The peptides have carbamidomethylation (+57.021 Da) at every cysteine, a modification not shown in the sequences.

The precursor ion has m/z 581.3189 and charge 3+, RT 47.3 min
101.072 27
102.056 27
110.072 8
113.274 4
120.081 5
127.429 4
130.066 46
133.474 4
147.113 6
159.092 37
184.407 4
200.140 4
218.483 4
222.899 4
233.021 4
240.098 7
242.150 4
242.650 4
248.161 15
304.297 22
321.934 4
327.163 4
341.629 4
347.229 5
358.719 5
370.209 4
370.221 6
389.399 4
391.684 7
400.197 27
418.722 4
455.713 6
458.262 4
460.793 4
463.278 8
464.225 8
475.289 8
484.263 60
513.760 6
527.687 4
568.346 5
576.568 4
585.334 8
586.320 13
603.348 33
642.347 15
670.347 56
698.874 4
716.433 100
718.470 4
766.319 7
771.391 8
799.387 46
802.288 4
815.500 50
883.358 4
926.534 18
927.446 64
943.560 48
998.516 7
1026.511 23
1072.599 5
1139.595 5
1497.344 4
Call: RNVNWEQVIQQVTK (99%)
Theoretical neutral mass: 1740.9271 Da
Error: +4.4 ppm
Matched intensity: 81%
Source protein: Zinc finger protein 106 (ZNF106, Q9H2Y7)
Taxon: Homo sapiens
Measured neutral mass: 1740.935 Da
Order not shown by the fragments: R1-V3
Peaks accounted for: {"716.433": "y6", "927.446": "b7", "484.263": "b4", "670.347": "b5", "815.500": "y7", "943.560": "y8", "799.387": "b6", "159.092": "immonium W", "603.348": "y5", "102.056": "immonium E", "400.197": "b6^2", "101.072": "immonium Q", "1026.511": "b8", "926.534": "y8-17", "642.347": "a5", "248.161": "y2", "586.320": "y5-17", "585.334": "y5-18", "475.289": "y4", "463.278": "y8-18^2", "464.225": "b7^2", "771.391": "a6", "391.684": "b6-17^2", "998.516": "a8", "147.113": "y1", "455.713": "b7-17^2", "370.221": "b3", "513.760": "b8^2", "358.719": "y6^2", "1139.595": "b9", "1072.599": "y9", "347.229": "y3", "327.163": "b5-17^2", "370.209": "int IQQ", "242.150": "int IQ", "458.262": "y4-17"}

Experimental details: The specimen is from Homo sapiens. Sample details: strain: U2OS; material: cells; method: Q Exactive HF; fraction: F6. Cleavage enzyme: trypsin. The data were collected using HCD fragmentation.